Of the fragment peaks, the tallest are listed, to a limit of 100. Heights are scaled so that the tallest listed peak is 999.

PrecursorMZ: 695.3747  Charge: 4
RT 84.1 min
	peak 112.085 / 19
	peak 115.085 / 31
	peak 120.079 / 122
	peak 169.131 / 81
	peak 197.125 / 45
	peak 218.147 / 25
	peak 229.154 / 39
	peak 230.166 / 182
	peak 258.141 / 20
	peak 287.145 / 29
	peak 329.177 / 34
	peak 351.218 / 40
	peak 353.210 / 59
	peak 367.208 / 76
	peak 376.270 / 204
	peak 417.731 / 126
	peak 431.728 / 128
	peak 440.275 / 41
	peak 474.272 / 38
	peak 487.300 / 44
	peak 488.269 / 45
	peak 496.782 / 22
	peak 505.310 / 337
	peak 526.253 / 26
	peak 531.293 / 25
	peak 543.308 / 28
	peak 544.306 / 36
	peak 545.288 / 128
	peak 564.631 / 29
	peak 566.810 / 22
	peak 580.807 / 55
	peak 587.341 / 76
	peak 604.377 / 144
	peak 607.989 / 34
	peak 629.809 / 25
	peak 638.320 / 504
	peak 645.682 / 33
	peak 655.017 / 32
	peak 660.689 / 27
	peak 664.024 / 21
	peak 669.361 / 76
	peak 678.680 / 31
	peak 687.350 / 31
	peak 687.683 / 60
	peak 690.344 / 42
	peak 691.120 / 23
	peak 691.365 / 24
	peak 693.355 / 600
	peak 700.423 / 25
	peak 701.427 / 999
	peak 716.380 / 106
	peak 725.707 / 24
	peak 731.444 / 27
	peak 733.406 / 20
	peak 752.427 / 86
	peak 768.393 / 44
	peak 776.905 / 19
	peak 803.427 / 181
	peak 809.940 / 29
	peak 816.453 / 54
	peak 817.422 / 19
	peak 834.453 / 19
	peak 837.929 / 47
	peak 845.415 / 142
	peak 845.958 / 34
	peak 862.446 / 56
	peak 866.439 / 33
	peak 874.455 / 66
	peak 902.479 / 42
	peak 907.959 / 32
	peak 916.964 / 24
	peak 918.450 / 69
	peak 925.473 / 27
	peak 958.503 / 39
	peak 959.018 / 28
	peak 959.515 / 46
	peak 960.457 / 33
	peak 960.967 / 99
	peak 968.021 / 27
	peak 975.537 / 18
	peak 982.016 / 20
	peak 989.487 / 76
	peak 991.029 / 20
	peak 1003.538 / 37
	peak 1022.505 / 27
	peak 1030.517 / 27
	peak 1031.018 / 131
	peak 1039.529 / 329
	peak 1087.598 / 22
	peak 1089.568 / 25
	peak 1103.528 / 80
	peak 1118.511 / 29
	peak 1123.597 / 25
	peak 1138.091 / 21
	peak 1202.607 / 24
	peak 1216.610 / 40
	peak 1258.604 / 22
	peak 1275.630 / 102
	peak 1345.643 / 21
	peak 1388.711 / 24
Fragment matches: y1 +K[TMT6plex] (376.270); y2 +E (505.310); y4 +PV (701.427); y4 2+ (351.218); y5 +D (816.453); y8 +GTL (1087.598); y8 2+ (544.306); y11 2+ +LFR (752.427); y12 2+ +D (809.940); y14 2+ +NA (902.479); y15 2+ +L (959.018); b2 2+ +[TMT6plex]-AR (229.154); b4 +FE (733.406); b4 2+ (367.208); b5 +E (862.446); b5 2+ (431.728); b6 +L (975.537); b6 2+ (488.269); b7 +N (1089.568); b7 2+ (545.288); b8 2+ +A (580.807); b9 +D (1275.630); b9 2+ (638.320); b10 +L (1388.711); b11 2+ +F (768.393); b12 3+ +R (564.631); b14 2+ +GT (925.473); b15 2+ +L (982.016); b15 3+ (655.017); b16 2+ +D (1039.529); b16 3+ (693.355); b17 3+ +P (725.707); y2-H2O (487.300); b2-NH3 (440.275); b3-NH3 (587.341); b4-NH3 (716.380); b5-NH3 (845.415); b6-NH3 (958.503); b9-NH3 (1258.604); b9-NH3 2+ (629.809); b12-NH3 2+ (837.929); b13-NH3 2+ (866.439); b14-NH3 2+ (916.964); b16-H2O 2+ (1030.517); b16-NH3 2+ (1031.018); a5 (834.453); precursor-NH3 4+ (691.120); int. PV-CO (169.131); int. PV (197.125); int. LFRG (474.272); imm. R-NH3 (112.085); imm. F (120.079); cleaved tag (230.166); precursor-NH3 4+ isotope (691.365); y15 2+ isotope (959.515)
Candidate: [TMT6plex]-ARFEELNADLFRGTLDPVEK[TMT6plex] 0.99
Modifications: a TMT 6/10/11-plex tag on the N-terminus and a TMT 6/10/11-plex tag on K20 | Molecular formula: C119[13C]8H202N30[15N]2O37 | Monoisotopic mass: 2777.5118 Da | Precursor mass error: -15.1 ppm | Explained intensity: 74% | Bonds covered: 16 of 19 | Precursor neutral mass: 2777.470 Da | Stretches of unproven order: A1-R2, F3-E4, G13-T14

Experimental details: The origin of the sample is Mus musculus. Experimental condition: run type: fraction series; material: striatum; mixed conditions: vehicle + L-dopa and sitagliptin + L-dopa; fraction: fraction 05. Digestion enzyme: trypsin. The mass spectrometer used was Orbitrap Exploris 240, with HCD as the fragmentation method.